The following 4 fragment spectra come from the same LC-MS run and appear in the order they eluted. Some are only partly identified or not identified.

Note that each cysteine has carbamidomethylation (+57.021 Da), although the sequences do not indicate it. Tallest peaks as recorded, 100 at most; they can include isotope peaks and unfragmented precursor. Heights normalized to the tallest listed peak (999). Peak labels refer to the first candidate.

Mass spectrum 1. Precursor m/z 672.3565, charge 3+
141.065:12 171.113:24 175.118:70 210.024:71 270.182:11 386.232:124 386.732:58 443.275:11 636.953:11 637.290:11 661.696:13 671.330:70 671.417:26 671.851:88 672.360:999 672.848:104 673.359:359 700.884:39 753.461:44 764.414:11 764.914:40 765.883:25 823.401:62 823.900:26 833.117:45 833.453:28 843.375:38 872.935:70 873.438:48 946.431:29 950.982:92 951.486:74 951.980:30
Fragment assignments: 950.98 is y17^2 | 951.49 is y17^2 M+1 | 872.94 is y15^2 | 823.40 is y14^2 | 873.44 is y15^2 M+1 | 753.46 is y7 | 951.98 is y17^2 M+2 | 823.90 is y14^2 M+1 | 765.88 is y13^2 | 171.11 is b2 | 270.18 is b3
Interpretation: IGVVDEFEKDEPPKNVAK as its M+1 isotope
How sure: 0.90
Next best: -
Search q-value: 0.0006

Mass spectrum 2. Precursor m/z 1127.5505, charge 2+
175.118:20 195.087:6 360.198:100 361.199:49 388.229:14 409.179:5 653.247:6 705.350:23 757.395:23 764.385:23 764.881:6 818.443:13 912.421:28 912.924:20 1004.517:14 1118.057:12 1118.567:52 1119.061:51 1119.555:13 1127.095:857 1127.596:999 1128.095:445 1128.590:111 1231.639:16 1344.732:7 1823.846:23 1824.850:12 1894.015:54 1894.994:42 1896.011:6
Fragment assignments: 1118.57 is p-H2O^2 M+1 | 1119.06 is p-H2O^2 M+2 | 705.35 is y6 | 175.12 is y1 | 1231.64 is y10 | 388.23 is y3 | 1004.52 is y8 | 818.44 is y7 | 1119.56 is p-H2O^2 M+3 | 1118.06 is p-H2O^2 | 1344.73 is y11 | 653.25 is b6 | 195.09 is b2 | 409.18 is b4
Interpretation: HGVDEDQQLNLWLTTDNVR as its M+1 isotope
How sure: 0.98
Next best: -
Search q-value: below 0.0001

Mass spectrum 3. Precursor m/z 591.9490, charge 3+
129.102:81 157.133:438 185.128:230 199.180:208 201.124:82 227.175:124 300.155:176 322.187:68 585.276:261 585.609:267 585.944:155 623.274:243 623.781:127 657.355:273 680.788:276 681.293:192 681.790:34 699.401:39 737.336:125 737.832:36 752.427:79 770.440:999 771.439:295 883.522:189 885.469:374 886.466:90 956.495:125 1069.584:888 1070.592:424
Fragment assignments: 885.47 is b8 | 680.79 is y10^2 | 585.61 is p-H2O^3 M+1 | 585.28 is p-H2O^3 | 623.27 is y9^2 | 681.29 is y10^2 M+1 | 300.16 is int LDA | 585.94 is p-H2O^3 M+2 | 623.78 is y9^2 M+1 | 737.34 is y11^2 | 886.47 is b8 M+1 | 322.19 is y2 | 737.83 is y11^2 M+1 | 681.79 is y10^2 M+2
Interpretation: QGLLDAMREFCEFR as its M+2 isotope
How sure: 0.90
Next best: -
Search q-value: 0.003

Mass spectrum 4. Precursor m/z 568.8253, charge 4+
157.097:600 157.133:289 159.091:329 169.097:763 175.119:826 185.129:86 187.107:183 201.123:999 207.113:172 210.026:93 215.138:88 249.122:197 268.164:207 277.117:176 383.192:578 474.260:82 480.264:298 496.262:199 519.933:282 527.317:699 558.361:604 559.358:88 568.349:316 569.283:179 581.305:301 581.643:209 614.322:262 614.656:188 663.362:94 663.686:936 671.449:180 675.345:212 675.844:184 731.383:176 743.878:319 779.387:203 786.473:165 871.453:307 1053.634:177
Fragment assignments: 527.32 is y11^2 | 558.36 is y6 | 268.16 is b3-H2O | 671.45 is y7 | 1053.63 is y11 | 786.47 is y8
Interpretation: TAIGSFQGALATVPAVDLGAAVIK as its M+2 isotope
How sure: 0.60
Next best: -

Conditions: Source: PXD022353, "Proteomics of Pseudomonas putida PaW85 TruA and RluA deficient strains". The sample derives from Pseudomonas putida KT2440. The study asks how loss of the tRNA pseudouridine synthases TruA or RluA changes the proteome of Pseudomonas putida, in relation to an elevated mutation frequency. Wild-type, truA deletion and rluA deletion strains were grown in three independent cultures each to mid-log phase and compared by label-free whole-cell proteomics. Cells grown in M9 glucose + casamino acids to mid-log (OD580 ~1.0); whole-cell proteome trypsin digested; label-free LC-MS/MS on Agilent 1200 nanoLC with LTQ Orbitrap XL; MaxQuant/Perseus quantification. Conditions of this sample: strain: PaW85 (KT2440 isogenic); material: whole cells; genotype: wild type; medium: M9 glucose + casamino acids; time: mid-log phase. Enzymatic digestion was performed using trypsin. Instrument: LTQ Orbitrap XL.